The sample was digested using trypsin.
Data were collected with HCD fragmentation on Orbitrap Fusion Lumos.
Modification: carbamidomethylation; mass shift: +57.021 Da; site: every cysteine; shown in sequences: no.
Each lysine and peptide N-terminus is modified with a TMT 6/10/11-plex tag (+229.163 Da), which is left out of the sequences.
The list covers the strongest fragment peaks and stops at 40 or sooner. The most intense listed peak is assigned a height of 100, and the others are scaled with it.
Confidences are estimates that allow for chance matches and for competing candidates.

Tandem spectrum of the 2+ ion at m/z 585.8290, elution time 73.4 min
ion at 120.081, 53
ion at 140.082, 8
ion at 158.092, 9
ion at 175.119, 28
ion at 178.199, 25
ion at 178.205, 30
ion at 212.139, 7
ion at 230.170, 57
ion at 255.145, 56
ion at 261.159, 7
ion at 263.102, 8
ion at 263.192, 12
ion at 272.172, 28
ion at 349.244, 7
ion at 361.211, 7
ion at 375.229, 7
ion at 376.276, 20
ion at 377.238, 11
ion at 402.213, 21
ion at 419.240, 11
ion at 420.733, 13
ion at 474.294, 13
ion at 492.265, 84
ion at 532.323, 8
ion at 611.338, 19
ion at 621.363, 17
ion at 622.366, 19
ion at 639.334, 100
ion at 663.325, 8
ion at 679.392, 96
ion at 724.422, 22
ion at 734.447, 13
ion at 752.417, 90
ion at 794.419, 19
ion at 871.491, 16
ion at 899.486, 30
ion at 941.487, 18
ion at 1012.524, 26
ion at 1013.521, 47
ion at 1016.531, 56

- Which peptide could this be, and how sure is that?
  FDFLFPR [high]

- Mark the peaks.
  175.119: y1
272.172: y2
419.240: y3
532.323: y4
679.392: y5
794.419: y6
377.238: b1
492.265: b2
639.334: b3
752.417: b4
899.486: b5
158.092: y1-NH3
255.145: y2-NH3
402.213: y3-NH3
349.244: a1
611.338: a3
724.422: a4
871.491: a5
261.159: int. FL
263.102: int. DF
120.081: imm(F)
230.170: cleaved tag